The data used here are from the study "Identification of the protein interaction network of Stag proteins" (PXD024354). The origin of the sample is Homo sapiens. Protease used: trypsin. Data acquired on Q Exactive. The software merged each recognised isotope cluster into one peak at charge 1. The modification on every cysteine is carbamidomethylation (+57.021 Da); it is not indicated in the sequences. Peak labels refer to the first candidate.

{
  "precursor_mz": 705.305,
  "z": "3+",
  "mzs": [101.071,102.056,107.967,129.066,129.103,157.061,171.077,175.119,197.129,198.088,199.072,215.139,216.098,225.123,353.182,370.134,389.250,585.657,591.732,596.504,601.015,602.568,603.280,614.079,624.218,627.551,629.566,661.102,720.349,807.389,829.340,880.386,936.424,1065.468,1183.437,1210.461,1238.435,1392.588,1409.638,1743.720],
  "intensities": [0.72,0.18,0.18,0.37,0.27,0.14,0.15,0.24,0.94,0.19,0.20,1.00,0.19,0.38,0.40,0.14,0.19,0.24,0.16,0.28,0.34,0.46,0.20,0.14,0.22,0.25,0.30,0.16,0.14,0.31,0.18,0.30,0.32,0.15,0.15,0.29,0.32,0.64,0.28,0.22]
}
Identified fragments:
389.25  y3 +NKK
720.35  y6 +SED
807.39  y7 +S
936.42  y8 +E
1065.47  y9 +E
1743.72  y17
129.10  y1-H2O
225.12  b2-H2O
353.18  b3-H2O
102.06  a1
215.14  a2
101.07  immonium Q
Ranked matches:
  EIQSGSSSSDAEESSEDNKK [0.90]
Chemical formula: C81H132N24O42
Theoretical neutral mass: 2112.8931 Da
Bonds covered: 6 of 19
Taxon: Homo sapiens
Observed mass: 2112.893 Da
Residues the ladder does not order: E1-Q3, S4-A11, S15-D17, N18-K20